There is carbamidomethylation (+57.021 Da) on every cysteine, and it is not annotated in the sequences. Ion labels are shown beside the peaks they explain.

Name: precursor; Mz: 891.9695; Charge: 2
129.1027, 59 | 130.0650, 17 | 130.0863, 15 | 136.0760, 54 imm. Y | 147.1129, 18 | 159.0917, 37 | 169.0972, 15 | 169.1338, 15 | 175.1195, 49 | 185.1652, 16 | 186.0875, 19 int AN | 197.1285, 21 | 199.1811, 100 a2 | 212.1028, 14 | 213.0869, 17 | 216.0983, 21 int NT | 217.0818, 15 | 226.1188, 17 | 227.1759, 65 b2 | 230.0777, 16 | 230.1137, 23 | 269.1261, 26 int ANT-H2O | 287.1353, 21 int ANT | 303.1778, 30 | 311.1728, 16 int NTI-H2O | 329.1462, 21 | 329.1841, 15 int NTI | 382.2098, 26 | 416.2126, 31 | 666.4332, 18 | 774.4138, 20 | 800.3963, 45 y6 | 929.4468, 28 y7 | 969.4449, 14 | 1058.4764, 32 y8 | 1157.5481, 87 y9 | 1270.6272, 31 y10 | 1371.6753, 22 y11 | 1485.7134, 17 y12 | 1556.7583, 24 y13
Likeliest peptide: LLANTIVEEYRYELG (confidence 0.99)
Theoretical neutral mass: 1781.9200 Da
Precursor mass error: +2.5 ppm
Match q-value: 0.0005
Source protein: Phosphoribosylformylglycinamidine synthase subunit PurS (purS, A0A0K2GAV8)
Observed mass: 1781.924 Da
Order not fixed by the main ion series: Y10-G15

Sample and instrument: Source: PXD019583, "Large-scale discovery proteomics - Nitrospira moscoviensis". Species sampled: Nitrospira moscoviensis. Sample details: strain: M-1; genome: NZ_CP011801.1; material: cells; medium: NOB mineral salts medium with nitrite; setting: membrane bioreactor, steady state; extract: membrane protein fraction (DDM solubilised). The proteins underwent trypsin digestion. MS instrument: Q Exactive.